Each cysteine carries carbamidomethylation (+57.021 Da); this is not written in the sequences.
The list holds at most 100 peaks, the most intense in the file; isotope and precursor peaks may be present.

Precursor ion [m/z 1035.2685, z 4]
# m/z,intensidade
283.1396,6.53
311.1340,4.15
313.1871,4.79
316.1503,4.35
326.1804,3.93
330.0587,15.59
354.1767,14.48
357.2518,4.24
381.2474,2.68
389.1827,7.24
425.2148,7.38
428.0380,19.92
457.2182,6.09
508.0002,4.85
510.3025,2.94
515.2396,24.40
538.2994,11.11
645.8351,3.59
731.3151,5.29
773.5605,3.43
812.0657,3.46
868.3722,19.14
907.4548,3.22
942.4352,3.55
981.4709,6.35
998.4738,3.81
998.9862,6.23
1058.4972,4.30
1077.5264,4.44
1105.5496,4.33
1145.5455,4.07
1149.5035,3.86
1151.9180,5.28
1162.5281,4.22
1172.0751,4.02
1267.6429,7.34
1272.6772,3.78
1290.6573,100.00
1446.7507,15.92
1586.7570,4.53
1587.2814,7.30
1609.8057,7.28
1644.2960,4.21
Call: TDVPQGAAILGAISGAHHVHQMAEHYGVPVILHTDHCAK
Match probability: 90%
Mods: only the fixed ones
Calculated mass: 4137.0425 Da
Error: +0.6 ppm
Matched intensity: 61%
Bond coverage: 8 of 38
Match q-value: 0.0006
Assigned peaks:
- y4, 515.2396
- y6 +TD, 731.3151
- y7 +H, 868.3722
- y11, 1290.6573
- y11++, 645.8351
- y13 +GV, 1446.7507
- y14 +Y, 1609.8057
- y29++, 1586.7570
- b3 +TDV, 316.1503
- internal-PQG, 283.1396
- internal-GAAI, 313.1871
- internal-PQGA, 354.1767
- internal-PQGAA, 425.2148
- internal-HYGV, 457.2182
- internal-PQGAAI, 538.2994

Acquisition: Runs appear to be phosphoproteomic analyses (HAMMOC phosphopeptide enrichment) of Klebsiella pneumoniae and a magA-related sample. Digested with trypsin.